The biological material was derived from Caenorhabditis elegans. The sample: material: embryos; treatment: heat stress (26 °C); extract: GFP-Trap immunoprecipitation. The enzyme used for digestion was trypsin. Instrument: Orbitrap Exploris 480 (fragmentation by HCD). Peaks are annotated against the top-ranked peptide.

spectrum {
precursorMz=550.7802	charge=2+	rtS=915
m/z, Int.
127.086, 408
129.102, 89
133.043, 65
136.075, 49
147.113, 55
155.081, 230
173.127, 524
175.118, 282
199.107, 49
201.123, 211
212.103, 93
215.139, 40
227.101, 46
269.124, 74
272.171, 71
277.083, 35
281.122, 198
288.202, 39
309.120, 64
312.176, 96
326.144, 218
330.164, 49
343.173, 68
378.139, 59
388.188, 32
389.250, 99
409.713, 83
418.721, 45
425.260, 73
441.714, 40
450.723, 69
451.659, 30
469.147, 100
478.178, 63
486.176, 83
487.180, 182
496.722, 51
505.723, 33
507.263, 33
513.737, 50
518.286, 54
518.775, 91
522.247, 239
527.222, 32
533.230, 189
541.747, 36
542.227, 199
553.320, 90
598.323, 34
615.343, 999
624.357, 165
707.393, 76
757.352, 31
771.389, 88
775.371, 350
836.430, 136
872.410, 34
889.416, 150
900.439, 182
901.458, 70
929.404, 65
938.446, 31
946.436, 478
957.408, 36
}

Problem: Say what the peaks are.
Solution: y1 +R (175.12) | y2 +H (312.18) | y3 +L (425.26) | y4 +Q (553.32) | y5 +A (624.36) | y6 +M[Oxidation] (771.39) | y7 +E (900.44) | y7++ (450.72) | y8++ +L (507.26) | b2 +SL (201.12) | b3 +E (330.16) | y6-CH4SO (707.39) | y7-CH4SO (836.43) | y7-CH4SO++ (418.72) | y7-H2O++ (441.71) | a2 (173.13) | precursor-CH4SO++ (518.78)

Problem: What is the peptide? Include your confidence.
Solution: SLEM[Oxidation]AQLHR (prob. 99%)

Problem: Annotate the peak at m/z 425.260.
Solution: The m/z 425.260 peak is y3, meaning the last 3 residues (LHR), charge 1+.

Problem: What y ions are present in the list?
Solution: y1, y2, y3, y4, y5, y6, y7 and y8.

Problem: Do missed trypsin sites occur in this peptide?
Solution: None were missed.

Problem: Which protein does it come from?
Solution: Protein edg-1 (edg-1, Q17436), residues 670 to 678; number of other genes with the same peptide: 1.